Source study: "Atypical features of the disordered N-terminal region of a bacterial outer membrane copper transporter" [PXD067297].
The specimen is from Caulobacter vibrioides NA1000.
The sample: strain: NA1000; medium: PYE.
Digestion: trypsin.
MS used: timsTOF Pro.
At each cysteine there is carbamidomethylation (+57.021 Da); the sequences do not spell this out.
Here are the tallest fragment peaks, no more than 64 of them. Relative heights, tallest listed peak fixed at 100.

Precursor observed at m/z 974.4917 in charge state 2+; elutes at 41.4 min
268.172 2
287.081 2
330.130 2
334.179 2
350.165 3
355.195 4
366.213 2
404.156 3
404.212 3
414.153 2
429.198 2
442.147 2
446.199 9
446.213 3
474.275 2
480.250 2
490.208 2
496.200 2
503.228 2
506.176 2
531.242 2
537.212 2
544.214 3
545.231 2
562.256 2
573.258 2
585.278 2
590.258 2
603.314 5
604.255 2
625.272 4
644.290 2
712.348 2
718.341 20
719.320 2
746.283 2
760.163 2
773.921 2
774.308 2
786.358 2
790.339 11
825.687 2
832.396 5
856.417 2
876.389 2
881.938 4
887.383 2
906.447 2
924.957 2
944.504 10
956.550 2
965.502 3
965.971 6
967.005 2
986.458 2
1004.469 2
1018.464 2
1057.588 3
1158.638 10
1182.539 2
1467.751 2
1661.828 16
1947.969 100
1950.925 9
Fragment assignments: 404.212 [y(4)] | 603.314 [y(6)] | 718.341 [y(7)] | 944.504 [y(9)] | 1057.588 [y(10)] | 1158.638 [y(11)] | 924.957 [y(18)^2+] | 446.213 [b(4)] | 503.228 [b(5)] | 590.258 [b(6)] | 790.339 [b(8)] | 1004.469 [b(10)] | 986.458 [b(10)-H2O] | 965.971 [precursor-NH3^2+] | 1947.969 [precursor] | 404.156 [int SVCG]
Best hit: VSVCGSAETLLIDQAAADK, probability 0.99
PTMs: only the fixed ones; Formula: C81H138N22O31S; Precursor mass error: +3.6 ppm; Explained intensity: 58%; Backbone bonds with an ion: 10 of 18; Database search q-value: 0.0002; Source protein: Gamma-glutamyl phosphate reductase (proA, Q9A2X6); Location: 250-268